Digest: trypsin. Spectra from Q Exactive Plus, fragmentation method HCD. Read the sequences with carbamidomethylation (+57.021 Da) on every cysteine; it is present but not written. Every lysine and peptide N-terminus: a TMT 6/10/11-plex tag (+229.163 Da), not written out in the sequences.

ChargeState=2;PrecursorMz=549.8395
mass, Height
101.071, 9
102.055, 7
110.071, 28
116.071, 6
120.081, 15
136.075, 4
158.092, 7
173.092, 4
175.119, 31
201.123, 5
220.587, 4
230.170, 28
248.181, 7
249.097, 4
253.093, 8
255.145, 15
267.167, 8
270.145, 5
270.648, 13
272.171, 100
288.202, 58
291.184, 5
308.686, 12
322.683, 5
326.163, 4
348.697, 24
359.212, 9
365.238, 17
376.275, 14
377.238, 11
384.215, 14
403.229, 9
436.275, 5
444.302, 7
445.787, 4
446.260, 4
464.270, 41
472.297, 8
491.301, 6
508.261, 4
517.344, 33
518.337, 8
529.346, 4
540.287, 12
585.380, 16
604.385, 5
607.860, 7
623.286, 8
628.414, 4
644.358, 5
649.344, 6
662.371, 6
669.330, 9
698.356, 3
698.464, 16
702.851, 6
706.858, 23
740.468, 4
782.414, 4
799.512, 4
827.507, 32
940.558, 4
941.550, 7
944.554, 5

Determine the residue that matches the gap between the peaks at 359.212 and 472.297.
The observed gap, 113.085, agrees with the residue mass of leucine or isoleucine (L/I), 113.084.

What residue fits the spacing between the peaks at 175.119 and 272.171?
Difference 97.052, in line with proline (P) (residue mass 97.053).

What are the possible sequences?
ELLLEPR
Assignment confidence: 99%

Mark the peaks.
102.055 is E immonium, 158.092 is y1-NH3, 175.119 is y1, 230.170 is cleaved tag, 255.145 is y2-NH3, 272.171 is y2, 359.212 is b1, 444.302 is a2, 472.297 is b2, 585.380 is b3, 698.464 is b4, 740.468 is y6, 799.512 is a5, 827.507 is b5

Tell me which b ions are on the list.
b1, b2, b3, b4 and b5.